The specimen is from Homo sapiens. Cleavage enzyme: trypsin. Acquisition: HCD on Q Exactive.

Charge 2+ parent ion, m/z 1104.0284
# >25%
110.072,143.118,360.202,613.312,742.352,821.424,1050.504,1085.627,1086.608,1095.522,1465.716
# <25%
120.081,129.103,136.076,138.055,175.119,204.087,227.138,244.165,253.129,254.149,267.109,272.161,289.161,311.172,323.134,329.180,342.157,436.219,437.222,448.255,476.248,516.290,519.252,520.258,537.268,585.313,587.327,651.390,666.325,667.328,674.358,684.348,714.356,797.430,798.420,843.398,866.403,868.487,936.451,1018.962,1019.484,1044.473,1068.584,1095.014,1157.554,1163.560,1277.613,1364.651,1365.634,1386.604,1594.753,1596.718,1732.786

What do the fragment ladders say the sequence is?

Neutral precursor mass: 2206.042 Da, from m/z 1104.0284 at charge 2+.

y series, C-terminal end first, starting from the mass of water plus a proton (19.018):
y1 175.119: +156.101 = R
y2 289.161: +114.042 = N
y3 360.202: +71.041 = A
y? 516.290: +156.088 = a gap, perhaps R, or G + V
y? 587.327: +71.037 = A
y? 674.358: +87.031 = S
y? 821.424: +147.066 = F
y? 936.451: +115.027 = D
y? 1050.504: +114.053 = N
y? 1277.613: +227.109 = a gap, perhaps L/I + N, or Q + V
y? 1364.651: +87.038 = S
y? 1465.716: +101.065 = T
y? 1594.753: +129.037 = E
What remains between the final y ion and the whole peptide (MH+)? 612.30 = a gap that this step does not resolve

From the N-terminus, the b series, with one proton (1.007) as its origin:
b? 272.161: +271.154 = a gap that this step does not resolve
b? 329.180: +57.019 = G
b? 476.248: +147.068 = F
b? 613.312: +137.064 = H
b? 742.352: +129.040 = E
b? 843.398: +101.046 = T
b? 1044.473: +201.075 = a gap, perhaps N + S
b? 1157.554: +113.081 = L/I
b? 1386.604: +229.050 = a gap, perhaps D + N

b 1044.473 plus y 1277.613 differs from the neutral mass plus two protons by 114.03 = N

Partial sequence: [271.154 Da]GFHETSNLNDFSA[156.088 Da]ANR. Leu and Ile weigh the same, so both are written L.

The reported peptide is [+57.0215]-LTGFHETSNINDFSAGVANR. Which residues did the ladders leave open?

[+57.0215]-LT accounts for the 271.154 gap (calc. 271.153).
GV accounts for the 156.088 gap (calc. 156.090).
Whole peptide: calculated 2206.040 Da, measured 2206.042.

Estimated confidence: good, 85%
Ions assigned: imm H at 110.072, a1 at 143.118, y14 at 1465.716, y8 at 821.424, b6 at 742.352, p-NH3²⁺ at 1095.522, b5 at 613.312, y3 at 360.202, y10 at 1050.504, y1 at 175.119, y13 at 1364.651, y15 at 1594.753, y5 at 516.290, y7 at 674.358, b3-H2O at 311.172, b3 at 329.180, p-H2O²⁺ at 1095.014, b7 at 843.398, y16²⁺ at 866.403, a5 at 585.313, imm F at 120.081, y6 at 587.327, int(HE) at 267.109, b4 at 476.248, y12 at 1277.613, a4 at 448.255, y11 at 1163.560, a6 at 714.356, y2 at 289.161, b10 at 1157.554, b9 at 1044.473, b2-H2O at 254.149, b12 at 1386.604, y9 at 936.451, b2 at 272.161, a2 at 244.165, int(GFH) at 342.157, y19²⁺ at 1018.962